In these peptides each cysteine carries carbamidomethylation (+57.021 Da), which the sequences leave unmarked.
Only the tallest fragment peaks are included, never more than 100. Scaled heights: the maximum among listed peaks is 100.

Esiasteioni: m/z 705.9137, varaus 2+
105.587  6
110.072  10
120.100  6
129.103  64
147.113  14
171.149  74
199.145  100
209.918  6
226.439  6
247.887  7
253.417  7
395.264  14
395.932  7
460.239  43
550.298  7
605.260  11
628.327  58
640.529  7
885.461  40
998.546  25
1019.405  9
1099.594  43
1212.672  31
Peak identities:
129.103 → y1-18
147.113 → y1
171.149 → a2
199.145 → b2
395.264 → b4-18
460.239 → y4
550.298 → y10^2
628.327 → y6
885.461 → y8
998.546 → y9
1099.594 → y10
1212.672 → y11
Ranked matches:
1. VVITIKEPAPSEK, 0.99
Modified residues: none
Chemical formula: C64H111N15O20
Calculated mass: 1409.8130 Da
Error: -0.1 ppm
Explained intensity: 86%
Backbone bonds with an ion: 7 of 12
From protein: Uncharacterized protein (NVIE_1297, A0A060HJR8)
Protein's organism: Nitrososphaera viennensis

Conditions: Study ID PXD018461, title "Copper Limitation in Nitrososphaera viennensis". Taxon: Nitrososphaera viennensis EN76. The sample: strain: EN76; material: cells; treatment: copper limitation (TETA chelator); time: 13 days; extract: TRIzol protein extract. The protease here was trypsin. Run on Q Exactive Plus. Peaks come from MaxQuant's processed lists, in which most multiply charged fragments are given as 1+.